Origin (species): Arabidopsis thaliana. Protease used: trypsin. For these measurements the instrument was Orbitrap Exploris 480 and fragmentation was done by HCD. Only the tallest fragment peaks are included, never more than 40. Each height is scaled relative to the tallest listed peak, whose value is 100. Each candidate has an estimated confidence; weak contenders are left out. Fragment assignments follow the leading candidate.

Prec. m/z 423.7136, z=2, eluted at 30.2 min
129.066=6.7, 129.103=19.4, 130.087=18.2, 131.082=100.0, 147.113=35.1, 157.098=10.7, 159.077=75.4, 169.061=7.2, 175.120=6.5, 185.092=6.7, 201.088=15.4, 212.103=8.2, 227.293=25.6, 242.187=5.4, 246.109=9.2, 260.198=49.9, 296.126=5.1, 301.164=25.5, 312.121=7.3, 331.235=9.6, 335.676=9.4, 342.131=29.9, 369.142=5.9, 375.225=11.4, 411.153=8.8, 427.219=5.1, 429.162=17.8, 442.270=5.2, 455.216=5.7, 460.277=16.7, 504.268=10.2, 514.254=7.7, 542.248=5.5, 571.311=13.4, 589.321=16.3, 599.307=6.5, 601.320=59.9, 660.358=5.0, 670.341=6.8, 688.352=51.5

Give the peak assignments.
y1 +K 147.113, y2 +L 260.198, y3 +D 375.225, y4 +E 504.268, y5 +P 601.320, y5++ 301.164, y6 +S 688.352, b2 +SA 159.077, b3 +S 246.109, y1-H2O 129.103, y1-NH3 130.087, y2-H2O 242.187, y6-H2O 670.341, y6-H2O++ 335.676, a2 131.082, int SP-CO 157.098, int SP 185.092, int PED 342.131, int SPED 429.162, int PEDL 455.216

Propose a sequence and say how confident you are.
1) SASPEDLK 99%